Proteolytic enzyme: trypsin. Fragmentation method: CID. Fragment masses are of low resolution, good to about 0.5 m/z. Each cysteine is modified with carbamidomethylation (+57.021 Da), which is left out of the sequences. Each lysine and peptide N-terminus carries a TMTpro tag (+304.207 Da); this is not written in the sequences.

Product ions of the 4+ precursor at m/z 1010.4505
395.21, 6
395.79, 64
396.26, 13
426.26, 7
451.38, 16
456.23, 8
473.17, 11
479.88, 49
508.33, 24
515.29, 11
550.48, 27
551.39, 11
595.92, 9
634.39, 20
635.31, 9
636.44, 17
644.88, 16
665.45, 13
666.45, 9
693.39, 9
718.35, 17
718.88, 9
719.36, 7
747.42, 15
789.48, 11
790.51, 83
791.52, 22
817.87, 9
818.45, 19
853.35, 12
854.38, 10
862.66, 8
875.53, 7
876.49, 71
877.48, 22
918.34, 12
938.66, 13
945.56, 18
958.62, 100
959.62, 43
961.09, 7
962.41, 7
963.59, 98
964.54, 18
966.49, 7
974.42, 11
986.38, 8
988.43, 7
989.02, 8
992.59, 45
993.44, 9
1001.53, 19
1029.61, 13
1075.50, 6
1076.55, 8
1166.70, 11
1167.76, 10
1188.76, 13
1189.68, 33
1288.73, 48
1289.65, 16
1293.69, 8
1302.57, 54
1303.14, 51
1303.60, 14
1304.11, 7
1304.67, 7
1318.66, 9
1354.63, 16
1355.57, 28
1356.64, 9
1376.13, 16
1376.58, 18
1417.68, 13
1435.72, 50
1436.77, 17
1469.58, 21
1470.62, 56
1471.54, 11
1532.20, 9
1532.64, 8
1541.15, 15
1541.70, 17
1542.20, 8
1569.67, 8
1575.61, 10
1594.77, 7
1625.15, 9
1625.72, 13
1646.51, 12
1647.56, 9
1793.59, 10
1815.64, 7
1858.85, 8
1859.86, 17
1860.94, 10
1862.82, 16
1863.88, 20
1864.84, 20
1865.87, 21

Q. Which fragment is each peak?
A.
  451.38 y1
  508.33 y2
  636.44 y4
  693.39 y5
  790.51 y6
  395.79 y6++
  958.62 y8
  479.88 y8++
  1029.61 y9
  938.66 y17++
  1302.57 y23++
  1376.13 y24++
  634.39 b3
  747.42 b4
  876.49 b5
  963.59 b6
  1288.73 b9
  1435.72 b10
  1541.15 b25++
  1625.15 b27++
  1858.85 y17-NH3
  1293.69 y23-H2O++
  945.56 b6-H2O
  1417.68 b10-H2O
  1532.20 b25-H2O++
  1189.68 b8 or y21++
  635.31 b3 M+1
  791.52 y6 M+1
  877.48 b5 M+1
  959.62 y8 M+1
  964.54 b6 M+1
  1289.65 b9 M+1
  1436.77 b10 M+1

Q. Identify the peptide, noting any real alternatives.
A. EAELESPEVM(+15.99)PEEEDEDDEDGGEEAPAPGGAGK (near certain, 99%)

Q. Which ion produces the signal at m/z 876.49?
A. m/z 876.49 is b5: the first 5 residues (EAELE), charge 1+.

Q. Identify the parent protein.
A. SURP and G-patch domain-containing protein 2 (SUGP2, Q8IX01), residues 882 to 914.

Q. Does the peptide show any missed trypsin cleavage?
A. It has none.

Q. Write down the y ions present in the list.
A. y1, y2, y4, y5, y6, y8, y9, y17, y23 and y24.